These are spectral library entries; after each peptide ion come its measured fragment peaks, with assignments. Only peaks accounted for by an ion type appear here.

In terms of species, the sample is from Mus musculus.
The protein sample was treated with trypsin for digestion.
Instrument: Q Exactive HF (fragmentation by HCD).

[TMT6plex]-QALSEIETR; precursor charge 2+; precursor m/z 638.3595
peak 157.109 / 36 y1-H2O
peak 157.133 / 38 internal-AL-CO
peak 158.092 / 319 y1-NH3
peak 175.119 / 628 y1
peak 185.129 / 17 internal-AL
peak 199.071 / 62 internal-SE-H2O
peak 201.123 / 18 internal-LS
peak 215.139 / 18 internal-EI-CO
peak 217.082 / 64 internal-SE
peak 230.170 / 775 cleaved tag
peak 243.134 / 67 internal-EI
peak 258.156 / 43 y2-H2O
peak 259.140 / 188 y2-NH3
peak 276.166 / 999 y2
peak 312.155 / 51 internal-LSE-H2O
peak 330.166 / 50 internal-LSE
peak 330.233 / 256 a1
peak 358.228 / 415 b1
peak 388.183 / 13 y3-NH3
peak 401.203 / 56 internal-ALSE
peak 401.271 / 40 a2
peak 405.209 / 49 y3
peak 429.265 / 406 b2
peak 459.210 / 18 internal-SEIE
peak 514.355 / 66 a3
peak 518.293 / 225 y4
peak 542.350 / 300 b3
peak 611.372 / 102 b4-H2O
peak 629.353 / 18 prec-H2O++
peak 629.382 / 258 b4
peak 647.336 / 19 y5
peak 730.429 / 153 a5
peak 734.368 / 78 y6
peak 740.414 / 92 b5-H2O
peak 741.395 / 13 b5-NH3
peak 758.424 / 701 b5
peak 843.513 / 50 a6
peak 847.451 / 85 y7
peak 871.509 / 142 b6
peak 918.489 / 173 y8
peak 1000.552 / 93 b7
Reliability: 0.99

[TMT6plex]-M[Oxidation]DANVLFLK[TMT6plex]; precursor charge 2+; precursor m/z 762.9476
peak 120.081 / 73 immonium F
peak 230.170 / 999 cleaved tag
peak 359.251 / 17 y1-NH3
peak 376.275 / 426 y1
peak 377.208 / 19 b1
peak 428.234 / 212 b2-CH4SO
peak 489.359 / 139 y2
peak 499.270 / 23 b3-CH4SO
peak 613.314 / 227 b4-CH4SO
peak 636.428 / 161 y3
peak 677.313 / 31 b4
peak 712.383 / 162 b5-CH4SO
peak 730.947 / 96 prec-CH4SO++
peak 749.513 / 99 y4
peak 825.466 / 189 b6-CH4SO
peak 848.581 / 23 y5
peak 889.467 / 22 b6
peak 972.535 / 83 b7-CH4SO
peak 1085.618 / 36 b8-CH4SO
Reliability: 0.99

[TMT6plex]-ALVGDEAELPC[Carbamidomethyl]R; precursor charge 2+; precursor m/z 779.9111
peak 133.043 / 74 immonium C(cam)
peak 157.108 / 33 y1-H2O
peak 158.092 / 104 y1-NH3
peak 173.056 / 28 internal-GD
peak 175.119 / 434 y1
peak 183.077 / 24 internal-EA-H2O
peak 201.087 / 64 internal-EA
peak 211.144 / 26 internal-LP
peak 230.096 / 130 internal-PC[Carbamidomethyl]-CO
peak 230.170 / 999 cleaved tag
peak 245.077 / 44 internal-DE
peak 258.091 / 309 internal-PC[Carbamidomethyl]
peak 272.124 / 34 internal-VGD
peak 273.212 / 395 a1
peak 301.207 / 879 b1
peak 302.098 / 62 internal-GDE
peak 316.113 / 24 internal-DEA
peak 318.123 / 288 y2-NH3
peak 330.129 / 49 internal-EAE
peak 335.149 / 39 y2
peak 373.136 / 55 internal-GDEA
peak 385.207 / 30 internal-LVGD
peak 386.296 / 231 a2
peak 401.166 / 26 internal-VGDE
peak 414.191 / 23 y3-H2O
peak 414.291 / 690 b2
peak 415.175 / 901 y3-NH3
peak 432.202 / 412 y3
peak 485.365 / 89 a3
peak 513.360 / 351 b3
peak 528.260 / 111 y4-NH3
peak 545.286 / 556 y4
peak 570.381 / 88 b4
peak 674.328 / 33 y5
peak 685.408 / 477 b5
peak 745.366 / 234 y6
peak 786.456 / 69 a6
peak 814.451 / 331 b6
peak 856.399 / 67 y7-H2O
peak 857.492 / 46 a7
peak 874.408 / 499 y7
peak 885.488 / 274 b7
peak 986.536 / 103 a8
peak 989.436 / 45 y8
peak 1014.531 / 363 b8
peak 1046.457 / 240 y9
peak 1127.613 / 47 b9
peak 1145.525 / 165 y10
peak 1258.609 / 147 y11
Reliability: 0.99

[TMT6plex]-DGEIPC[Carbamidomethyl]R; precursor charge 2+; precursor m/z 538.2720
peak 158.092 / 203 y1-NH3
peak 175.119 / 566 y1
peak 230.096 / 77 internal-PC[Carbamidomethyl]-CO
peak 230.171 / 450 cleaved tag
peak 258.091 / 190 internal-PC[Carbamidomethyl]
peak 318.123 / 186 y2-NH3
peak 345.197 / 74 b1
peak 402.218 / 54 b2
peak 415.176 / 517 y3-NH3
peak 432.203 / 178 y3
peak 503.267 / 279 a3
peak 531.262 / 999 b3
peak 545.287 / 249 y4
peak 616.352 / 205 a4
peak 644.347 / 358 b4
peak 731.350 / 335 y6
Reliability: 0.90

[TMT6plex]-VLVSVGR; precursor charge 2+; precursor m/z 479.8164
peak 157.097 / 30 internal-VG
peak 157.109 / 25 y1-H2O
peak 158.092 / 472 y1-NH3
peak 159.113 / 84 internal-VS-CO
peak 175.119 / 819 y1
peak 185.165 / 93 internal-LV-CO
peak 187.108 / 84 internal-VS
peak 213.160 / 82 internal-LV
peak 215.114 / 297 y2-NH3
peak 230.170 / 999 cleaved tag
peak 232.141 / 99 y2
peak 244.129 / 27 internal-SVG
peak 282.182 / 76 internal-LVS-H2O
peak 300.192 / 84 internal-LVS
peak 301.243 / 272 a1
peak 314.182 / 114 y3-NH3
peak 329.238 / 385 b1
peak 331.209 / 30 y3
peak 401.214 / 90 y4-NH3
peak 418.241 / 113 y4
peak 442.322 / 516 b2
peak 513.397 / 25 a3
peak 517.309 / 104 y5
peak 541.391 / 273 b3
peak 600.429 / 43 a4
peak 610.413 / 48 b4-H2O
peak 628.423 / 376 b4
peak 630.394 / 286 y6
peak 784.510 / 26 b6
Reliability: 0.99